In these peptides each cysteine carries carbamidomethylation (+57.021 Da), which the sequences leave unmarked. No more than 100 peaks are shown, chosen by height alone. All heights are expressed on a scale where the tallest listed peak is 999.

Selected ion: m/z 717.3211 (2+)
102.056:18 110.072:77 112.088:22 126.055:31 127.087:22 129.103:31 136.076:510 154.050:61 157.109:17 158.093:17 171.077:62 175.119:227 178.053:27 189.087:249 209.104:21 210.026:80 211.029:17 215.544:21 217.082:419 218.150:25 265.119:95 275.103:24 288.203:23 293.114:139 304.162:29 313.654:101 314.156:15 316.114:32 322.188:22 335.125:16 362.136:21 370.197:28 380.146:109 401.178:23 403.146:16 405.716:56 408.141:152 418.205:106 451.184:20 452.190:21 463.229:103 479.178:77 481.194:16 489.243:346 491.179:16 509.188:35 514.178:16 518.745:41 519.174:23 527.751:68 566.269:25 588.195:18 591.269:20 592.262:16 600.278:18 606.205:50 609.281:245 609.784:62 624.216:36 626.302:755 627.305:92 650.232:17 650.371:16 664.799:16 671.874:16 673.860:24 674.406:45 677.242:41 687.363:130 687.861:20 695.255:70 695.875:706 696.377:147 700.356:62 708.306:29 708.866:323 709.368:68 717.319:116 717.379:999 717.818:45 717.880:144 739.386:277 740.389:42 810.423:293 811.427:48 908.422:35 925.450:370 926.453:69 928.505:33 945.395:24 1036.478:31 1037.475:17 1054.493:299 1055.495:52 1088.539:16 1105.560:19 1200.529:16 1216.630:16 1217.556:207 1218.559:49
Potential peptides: {"SEYEDAIHANER": "firm, 99%"}
Chemical formula: C59H88N18O24 | Theoretical neutral mass: 1432.6219 Da | Matched intensity: 65% | Backbone bonds with an ion: 10 of 11 | From protein: Metallo-beta-lactamase domain-containing protein (NITINOP_0943, A0A0S4KRY1) | Protein's organism: Candidatus Nitrospira
Peak annotations: {"626.302": "y5+", "136.076": "immonium Y", "217.082": "b2+", "925.450": "y8+", "489.243": "y4+", "1054.493": "y9+", "810.423": "y7+", "739.386": "y6+", "189.087": "a2+", "609.281": "y10++", "175.119": "y1+", "1217.556": "y10+", "408.141": "internal YED", "293.114": "internal EY", "717.319": "precursor++", "380.146": "b3+", "418.205": "y3+", "463.229": "y8++", "265.119": "internal EY-CO", "627.305": "y5+ isotope", "110.072": "immonium H", "479.178": "internal YEDA", "695.255": "b6+", "926.453": "y8+ isotope", "527.751": "y9++", "609.784": "y10++ isotope", "405.716": "y7++", "1055.495": "y9+ isotope", "606.205": "b5-H2O+", "1218.559": "y10+ isotope", "811.427": "y7+ isotope", "717.818": "precursor++ isotope", "740.389": "y6+ isotope", "518.745": "y9-H2O++", "677.242": "b6-H2O+", "624.216": "b5+", "509.188": "b4+", "908.422": "y8-NH3+", "316.114": "internal EDA", "1036.478": "y9-H2O+", "304.162": "y2+", "370.197": "y6++", "275.103": "internal EY-H2O", "945.395": "b8+", "401.178": "y3-NH3+", "112.088": "immonium R-NH3", "322.188": "internal AIH", "362.136": "b3-H2O+", "209.104": "internal HA", "452.190": "internal HANE", "102.056": "immonium E", "600.278": "y10-H2O++", "1037.475": "y9-H2O+ isotope", "158.093": "y1-NH3+", "157.109": "y1-H2O+", "1200.529": "y10-NH3+", "491.179": "b4-H2O+", "481.194": "a4+", "664.799": "y11-H2O++"}

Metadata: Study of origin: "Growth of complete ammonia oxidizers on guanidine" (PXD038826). Sample organism: Candidatus Nitrospira inopinata. Digest: trypsin. Run on Q Exactive HF, fragmented with HCD.